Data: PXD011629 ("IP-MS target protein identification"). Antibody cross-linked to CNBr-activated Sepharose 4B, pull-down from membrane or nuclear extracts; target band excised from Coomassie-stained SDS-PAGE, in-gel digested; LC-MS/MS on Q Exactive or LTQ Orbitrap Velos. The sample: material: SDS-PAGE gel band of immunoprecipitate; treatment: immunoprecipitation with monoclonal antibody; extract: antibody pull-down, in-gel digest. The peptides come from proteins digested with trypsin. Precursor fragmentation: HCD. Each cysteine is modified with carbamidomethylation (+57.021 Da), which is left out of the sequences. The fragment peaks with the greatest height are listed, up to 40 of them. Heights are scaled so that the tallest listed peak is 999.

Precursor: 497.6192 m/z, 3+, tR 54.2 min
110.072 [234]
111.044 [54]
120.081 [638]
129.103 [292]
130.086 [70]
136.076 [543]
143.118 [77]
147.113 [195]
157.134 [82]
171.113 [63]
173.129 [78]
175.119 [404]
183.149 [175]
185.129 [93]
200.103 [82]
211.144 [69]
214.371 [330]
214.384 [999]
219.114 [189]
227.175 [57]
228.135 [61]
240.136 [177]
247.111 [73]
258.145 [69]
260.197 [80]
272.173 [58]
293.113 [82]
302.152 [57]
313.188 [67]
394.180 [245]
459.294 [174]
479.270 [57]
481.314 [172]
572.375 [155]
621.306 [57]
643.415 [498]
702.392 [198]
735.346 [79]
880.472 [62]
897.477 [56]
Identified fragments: 120.081 imm(F); 129.103 y1-H2O+; 130.086 y1-NH3+; 147.113 y1+; 219.114 a2+; 247.111 b2+; 260.197 y2+; 313.188 int(LAQ); 394.180 b3+; 459.294 y4+; 572.375 y5+; 621.306 b5+; 643.415 y6+; 735.346 b6+
Ranking: {"M[+15.9949]VFINNIALAQIK": "99%"}
Mods: oxidation on M1; Monoisotopic mass: 1489.8327 Da; Intensity explained: 39%; Backbone bonds with an ion: 9 of 12; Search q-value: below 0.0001; From protein: Leucine-rich PPR motif-containing protein, mitochondrial (LRPPRC, P42704); Taxon: Homo sapiens; Observed mass: 1489.836 Da; Stretches of unproven order: M1-V2, I4-N5, A10-Q11